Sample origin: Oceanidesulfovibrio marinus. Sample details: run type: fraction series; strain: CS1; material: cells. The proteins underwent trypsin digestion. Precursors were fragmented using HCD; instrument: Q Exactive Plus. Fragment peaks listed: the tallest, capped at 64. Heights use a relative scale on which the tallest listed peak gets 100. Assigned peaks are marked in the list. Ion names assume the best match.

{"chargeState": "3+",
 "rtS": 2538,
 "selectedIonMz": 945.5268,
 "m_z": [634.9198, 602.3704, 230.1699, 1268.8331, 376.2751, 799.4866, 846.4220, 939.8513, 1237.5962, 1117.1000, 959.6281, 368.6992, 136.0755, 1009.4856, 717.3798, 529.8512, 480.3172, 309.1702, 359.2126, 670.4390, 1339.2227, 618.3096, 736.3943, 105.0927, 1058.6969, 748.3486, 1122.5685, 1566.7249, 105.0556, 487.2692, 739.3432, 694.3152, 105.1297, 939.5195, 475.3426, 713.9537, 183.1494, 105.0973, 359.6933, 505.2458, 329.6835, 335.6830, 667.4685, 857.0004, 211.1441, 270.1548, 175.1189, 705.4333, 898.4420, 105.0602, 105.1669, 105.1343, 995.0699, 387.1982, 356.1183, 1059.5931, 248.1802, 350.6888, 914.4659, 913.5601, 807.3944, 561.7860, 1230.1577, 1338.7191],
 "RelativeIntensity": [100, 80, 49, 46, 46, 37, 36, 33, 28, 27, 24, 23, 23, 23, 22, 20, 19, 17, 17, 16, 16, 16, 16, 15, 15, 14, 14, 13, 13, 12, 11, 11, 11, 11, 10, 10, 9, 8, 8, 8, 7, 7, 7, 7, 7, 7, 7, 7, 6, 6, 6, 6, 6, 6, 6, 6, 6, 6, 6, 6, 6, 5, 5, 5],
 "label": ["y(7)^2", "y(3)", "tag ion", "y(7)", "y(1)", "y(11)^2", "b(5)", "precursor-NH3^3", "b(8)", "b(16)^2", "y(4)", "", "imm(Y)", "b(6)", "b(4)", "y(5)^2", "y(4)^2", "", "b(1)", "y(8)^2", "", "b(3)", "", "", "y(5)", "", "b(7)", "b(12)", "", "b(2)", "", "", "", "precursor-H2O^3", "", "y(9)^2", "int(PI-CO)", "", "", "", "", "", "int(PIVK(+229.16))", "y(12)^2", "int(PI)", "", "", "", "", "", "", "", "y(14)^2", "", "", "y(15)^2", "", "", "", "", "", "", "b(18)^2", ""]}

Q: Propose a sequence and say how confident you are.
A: (+229.16)-EQMVEYLN(+0.98)GNSAPIVK(+229.16)PEK(+229.16) [firm]

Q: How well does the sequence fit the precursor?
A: The error is +2.9 ppm, given a calculated m/z of 945.5241.

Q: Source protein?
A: C-type cytochrome (E8L03_10435, A0ABX6NFC9), residues 66 to 84; the same sequence is also encoded elsewhere (other genes: 1).